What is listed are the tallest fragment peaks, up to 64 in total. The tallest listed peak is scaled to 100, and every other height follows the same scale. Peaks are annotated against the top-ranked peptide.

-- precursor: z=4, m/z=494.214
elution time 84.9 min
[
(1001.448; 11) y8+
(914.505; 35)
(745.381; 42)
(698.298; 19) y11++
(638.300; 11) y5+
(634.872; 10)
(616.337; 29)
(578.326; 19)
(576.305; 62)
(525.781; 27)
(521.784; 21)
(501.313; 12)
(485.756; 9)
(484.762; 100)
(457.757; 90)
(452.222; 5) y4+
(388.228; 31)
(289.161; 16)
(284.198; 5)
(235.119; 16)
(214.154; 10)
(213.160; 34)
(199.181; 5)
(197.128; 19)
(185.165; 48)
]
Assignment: FSDTQPHC(cam)PEHWGGYR (fairly high, 90%)
Elemental formula: C87H116N26O26S
Monoisotopic mass: 1972.8275 Da
Backbone bonds with an ion: 4 of 15
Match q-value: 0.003
Protein: Pyridoxine/pyridoxamine 5'-phosphate oxidase (pdxH, Q88NS5)
Location: 164-179
Organism: Pseudomonas putida
Neutral mass: 1972.827 Da
Order not shown by the fragments: F1-Q5, P6-C8, P9-H11, G13-R16
Probably co-isolated: QLEDIVNR [z=2] - y2+ 289.161, y3+ 388.228, y4+ 501.313, y5+ 616.337, y6+ 745.381

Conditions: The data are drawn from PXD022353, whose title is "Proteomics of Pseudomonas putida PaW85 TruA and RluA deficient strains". Taxon: Pseudomonas putida KT2440. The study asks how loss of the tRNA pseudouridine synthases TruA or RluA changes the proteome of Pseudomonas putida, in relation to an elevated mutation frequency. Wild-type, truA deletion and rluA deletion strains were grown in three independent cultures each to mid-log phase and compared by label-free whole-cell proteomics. Experimental condition: strain: PaW85 (KT2440 isogenic); material: whole cells; genotype: truA deletion; medium: M9 glucose + casamino acids; time: mid-log phase. Digestion protease: trypsin. Measured on LTQ Orbitrap XL.